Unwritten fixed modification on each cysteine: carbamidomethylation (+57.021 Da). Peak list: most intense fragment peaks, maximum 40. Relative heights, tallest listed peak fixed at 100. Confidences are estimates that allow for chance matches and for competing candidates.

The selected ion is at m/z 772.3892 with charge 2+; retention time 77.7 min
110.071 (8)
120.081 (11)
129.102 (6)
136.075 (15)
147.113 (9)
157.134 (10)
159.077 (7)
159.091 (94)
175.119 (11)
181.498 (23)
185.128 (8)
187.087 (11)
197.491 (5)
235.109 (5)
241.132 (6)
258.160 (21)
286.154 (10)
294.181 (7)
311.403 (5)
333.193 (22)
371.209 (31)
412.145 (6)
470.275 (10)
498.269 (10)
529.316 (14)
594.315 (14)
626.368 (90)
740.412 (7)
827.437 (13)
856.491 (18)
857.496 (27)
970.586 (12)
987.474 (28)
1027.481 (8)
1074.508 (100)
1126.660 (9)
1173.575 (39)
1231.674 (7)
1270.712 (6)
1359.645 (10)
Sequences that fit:
1. ALWVSCSNPPVWK - 99%
Modifications: only the fixed ones | Monoisotopic mass: 1542.7653 Da | Precursor error: -1.0 ppm | Taxon: Toxoplasma gondii | Precursor neutral mass: 1542.764 Da | Order not shown by the fragments: A1-L2, P10-V11
Peak identities: {"129.10": "y1-H2O", "147.11": "y1", "157.13": "a2", "159.09": "immonium W", "185.13": "b2", "258.16": "internal WV-CO", "286.15": "internal WV", "294.18": "internal PPV", "333.19": "y2", "371.21": "b3", "470.28": "b4", "529.32": "y4", "626.37": "y5", "740.41": "y6", "827.44": "y7", "987.47": "y8", "1074.51": "y9", "1173.58": "y10", "1359.65": "y11"}

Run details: The specimen is from Toxoplasma gondii ME49. Cleaved with trypsin. Measurements were performed with Orbitrap Eclipse as the instrument.